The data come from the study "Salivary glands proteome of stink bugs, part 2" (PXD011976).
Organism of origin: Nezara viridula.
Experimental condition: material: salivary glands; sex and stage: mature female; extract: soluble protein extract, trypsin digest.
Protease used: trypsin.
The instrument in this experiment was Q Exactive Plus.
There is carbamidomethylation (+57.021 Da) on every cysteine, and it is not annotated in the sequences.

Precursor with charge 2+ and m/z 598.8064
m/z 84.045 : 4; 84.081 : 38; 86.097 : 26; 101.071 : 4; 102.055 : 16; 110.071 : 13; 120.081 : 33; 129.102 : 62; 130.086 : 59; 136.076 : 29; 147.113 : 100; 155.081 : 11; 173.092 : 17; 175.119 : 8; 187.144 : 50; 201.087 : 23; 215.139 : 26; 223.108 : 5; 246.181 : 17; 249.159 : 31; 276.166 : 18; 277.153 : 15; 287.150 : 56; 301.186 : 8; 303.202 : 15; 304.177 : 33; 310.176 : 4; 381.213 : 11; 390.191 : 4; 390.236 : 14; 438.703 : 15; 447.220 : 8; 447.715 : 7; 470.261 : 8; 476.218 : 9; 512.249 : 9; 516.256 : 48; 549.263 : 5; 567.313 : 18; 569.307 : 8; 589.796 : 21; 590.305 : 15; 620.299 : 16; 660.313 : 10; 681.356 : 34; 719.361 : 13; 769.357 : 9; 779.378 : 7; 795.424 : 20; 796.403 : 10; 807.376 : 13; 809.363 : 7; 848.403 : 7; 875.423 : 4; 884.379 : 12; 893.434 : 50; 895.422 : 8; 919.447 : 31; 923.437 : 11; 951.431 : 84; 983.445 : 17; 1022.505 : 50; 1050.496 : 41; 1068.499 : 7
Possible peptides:
* FRPN[Deamidated]GSFSGVK | high, 99%
PTMs: deamidation on N4 | Elemental formula: C54H81N15O16 | Mass error: -0.3 ppm | Bonds covered: 7 of 10 | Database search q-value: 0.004 | Source protein: Uncharacterized protein (NEZAVI_LOCUS13872, A0A9P0MW20) | Protein's organism: Nezara viridula | Precursor neutral mass: 1195.598 Da | Order not shown by the fragments: F1-R2, P3-N4, G5-S6
Peak annotations: 147.113: y1 | 246.181: y2 | 303.202: y3 | 390.236: y4 | 681.356: y7 | 893.434: y9 | 447.220: y9++ | 304.177: b2 | 516.256: b4 | 660.313: b6 | 807.376: b7 | 951.431: b9 | 476.218: b9++ | 1050.496: b10 | 129.102: y1-H2O | 130.086: y1-NH3 | 875.423: y9-H2O | 287.150: b2-NH3 | 438.703: b8-H2O++ | 779.378: a7 | 923.437: a9 | 1022.505: a10 | 589.796: prec-H2O++ | 84.081: immonium K-NH3 | 120.081: immonium F